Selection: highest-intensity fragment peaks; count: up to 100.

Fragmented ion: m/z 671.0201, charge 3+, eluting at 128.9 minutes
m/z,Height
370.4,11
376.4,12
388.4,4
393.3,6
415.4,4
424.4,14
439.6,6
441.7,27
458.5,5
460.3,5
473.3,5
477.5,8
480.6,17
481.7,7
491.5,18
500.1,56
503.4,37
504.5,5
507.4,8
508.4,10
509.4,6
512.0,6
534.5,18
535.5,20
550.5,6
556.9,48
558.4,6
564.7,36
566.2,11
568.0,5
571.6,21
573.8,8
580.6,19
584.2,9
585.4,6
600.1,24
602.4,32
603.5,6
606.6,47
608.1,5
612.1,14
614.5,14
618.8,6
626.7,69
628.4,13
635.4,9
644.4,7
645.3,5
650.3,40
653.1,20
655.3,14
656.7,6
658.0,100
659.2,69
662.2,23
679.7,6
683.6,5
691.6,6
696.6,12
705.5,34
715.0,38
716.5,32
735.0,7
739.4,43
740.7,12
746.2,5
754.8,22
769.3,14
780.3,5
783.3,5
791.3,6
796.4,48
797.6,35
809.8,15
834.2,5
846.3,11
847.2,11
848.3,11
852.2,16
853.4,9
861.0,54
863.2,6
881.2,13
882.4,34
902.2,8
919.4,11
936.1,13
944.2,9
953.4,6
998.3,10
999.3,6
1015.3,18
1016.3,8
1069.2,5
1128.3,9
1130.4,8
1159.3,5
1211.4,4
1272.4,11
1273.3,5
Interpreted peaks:
- y5, 503.4
- y6 +V, 602.4
- y7 +H, 739.4
- y7 2+, 370.4
- y9 2+ +TL, 477.5
- y10 2+ +N, 534.5
- y11 2+ +F, 608.1
- y14 2+ +PC[+57.0215]F, 809.8
- b1 +[+229.1629]-Y, 393.3
- b3 +PC[+57.0215], 650.3
- b7 2+, 580.6
- b9 2+ +LH, 705.5
- b10 2+ +V, 754.8
- b9-H2O 2+, 696.6
- y5 isotope, 504.5
- y6 isotope, 603.5
Candidates, best first:
- [+229.1629]-YPC[+57.0215]FFNTLHVGGTIR	99%
Elemental formula: C90[13C]4H140N23[15N]O23S
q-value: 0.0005
Organism: Homo sapiens
Measured neutral mass: 2010.038 Da
Order not fixed by the main ion series: P2-C3, G11-R15

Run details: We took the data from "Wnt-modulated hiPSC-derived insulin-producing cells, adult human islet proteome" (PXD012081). organism=Homo sapiens. Conditions of this sample: run type: fraction series; material: hiPSC-derived pancreatic endocrine cells and adult pancreatic islets (mixed in TMT pool); extract: basic pH reversed-phase peptide fraction. The peptides come from proteins digested with trypsin. Instrument: Orbitrap Fusion (fragmentation by CID). Fragments were measured at unit resolution, so match them within 0.5 m/z.